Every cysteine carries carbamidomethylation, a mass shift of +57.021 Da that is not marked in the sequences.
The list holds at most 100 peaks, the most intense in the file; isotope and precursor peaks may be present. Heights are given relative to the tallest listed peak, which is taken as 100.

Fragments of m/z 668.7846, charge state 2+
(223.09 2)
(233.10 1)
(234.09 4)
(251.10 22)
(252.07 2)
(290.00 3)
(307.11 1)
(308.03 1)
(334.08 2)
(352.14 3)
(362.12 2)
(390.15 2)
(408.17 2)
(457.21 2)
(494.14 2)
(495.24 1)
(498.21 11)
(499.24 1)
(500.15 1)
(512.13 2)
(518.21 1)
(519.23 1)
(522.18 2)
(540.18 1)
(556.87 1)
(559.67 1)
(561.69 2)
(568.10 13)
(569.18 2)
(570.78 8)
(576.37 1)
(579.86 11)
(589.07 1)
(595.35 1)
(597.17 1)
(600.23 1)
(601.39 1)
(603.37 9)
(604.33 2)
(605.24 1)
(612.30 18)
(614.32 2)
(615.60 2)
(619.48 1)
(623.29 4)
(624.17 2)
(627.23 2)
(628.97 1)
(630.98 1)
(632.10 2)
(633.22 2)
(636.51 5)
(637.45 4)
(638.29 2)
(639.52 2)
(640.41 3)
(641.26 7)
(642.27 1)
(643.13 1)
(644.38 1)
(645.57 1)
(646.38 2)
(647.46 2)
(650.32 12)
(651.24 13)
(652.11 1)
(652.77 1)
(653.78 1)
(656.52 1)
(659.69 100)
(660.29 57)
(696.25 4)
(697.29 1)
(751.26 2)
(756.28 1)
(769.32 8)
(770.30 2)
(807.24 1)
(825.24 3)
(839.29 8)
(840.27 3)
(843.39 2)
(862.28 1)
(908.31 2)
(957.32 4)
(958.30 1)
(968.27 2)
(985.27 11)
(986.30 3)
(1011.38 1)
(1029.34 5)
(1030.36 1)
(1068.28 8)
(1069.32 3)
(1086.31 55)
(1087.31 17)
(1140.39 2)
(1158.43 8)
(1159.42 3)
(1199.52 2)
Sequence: IHTCEKPYEC (almost certain, 99%)
Modifications: only the fixed ones; Intensity explained: 62%; Neutral mass: 1335.555 Da
Annotated peaks:
568.10,y4
696.25,y5
825.24,y6
985.27,y7
1086.31,y8
612.30,y9 2+
251.10,b2
352.14,b3
641.26,b5
769.32,b6
1029.34,b8
1158.43,b9
579.86,b9 2+
290.00,y2-H2O
1068.28,y8-H2O
603.37,y9-H2O 2+
334.08,b3-H2O
623.29,b5-H2O
751.26,b6-H2O
570.78,b9-H2O 2+
223.09,a2
659.69,precursor-H2O 2+
569.18,y4 isotope
624.17,b5-H2O isotope
642.27,b5 isotope
697.29,y5 isotope
770.30,b6 isotope
986.30,y7 isotope
1030.36,b8 isotope
1087.31,y8 isotope
1159.42,b9 isotope

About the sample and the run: Recorded for this sample: run type: standard; material: synthetic tryptic peptide pool. Fragment spectra were generated by CID and measured on Orbitrap Fusion ETD. Fragments were measured at unit resolution, so match them within 0.5 m/z. Material: synthetic peptides.